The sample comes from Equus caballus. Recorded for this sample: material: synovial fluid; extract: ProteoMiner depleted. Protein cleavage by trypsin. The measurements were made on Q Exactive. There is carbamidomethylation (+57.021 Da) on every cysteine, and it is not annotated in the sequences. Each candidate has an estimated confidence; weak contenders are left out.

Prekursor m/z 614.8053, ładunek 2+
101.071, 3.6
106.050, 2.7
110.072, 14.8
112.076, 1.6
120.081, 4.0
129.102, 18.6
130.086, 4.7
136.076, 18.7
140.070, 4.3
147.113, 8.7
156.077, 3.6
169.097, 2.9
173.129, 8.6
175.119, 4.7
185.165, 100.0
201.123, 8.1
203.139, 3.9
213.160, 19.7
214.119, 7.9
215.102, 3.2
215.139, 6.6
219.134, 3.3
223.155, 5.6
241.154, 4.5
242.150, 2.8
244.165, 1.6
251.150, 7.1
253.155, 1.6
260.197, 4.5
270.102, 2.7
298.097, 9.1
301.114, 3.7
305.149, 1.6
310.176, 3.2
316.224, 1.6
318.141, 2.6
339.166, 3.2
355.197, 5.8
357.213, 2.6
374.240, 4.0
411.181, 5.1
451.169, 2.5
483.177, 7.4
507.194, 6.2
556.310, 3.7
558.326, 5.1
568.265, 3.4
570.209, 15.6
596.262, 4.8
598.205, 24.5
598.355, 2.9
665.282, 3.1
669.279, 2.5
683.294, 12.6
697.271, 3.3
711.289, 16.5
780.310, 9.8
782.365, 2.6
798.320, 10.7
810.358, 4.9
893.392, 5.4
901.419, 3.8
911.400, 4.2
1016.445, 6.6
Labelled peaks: 106.050: y1 | 219.134: y2 | 556.310: y5 | 901.419: y8 | 1016.445: y9 | 213.160: b2 | 810.358: b7 | 201.123: y2-H2O | 310.176: b3-H2O | 185.165: a2 | 782.365: a7 | 301.114: int DGQ | 411.181: int CHI | 483.177: int GQCH | 101.071: immonium Q | 110.072: immonium H
Likeliest peptide: LVDGQCHISLS (favoured, 80%); or something else (outside chance, 20%)
Observed mass: 1227.596 Da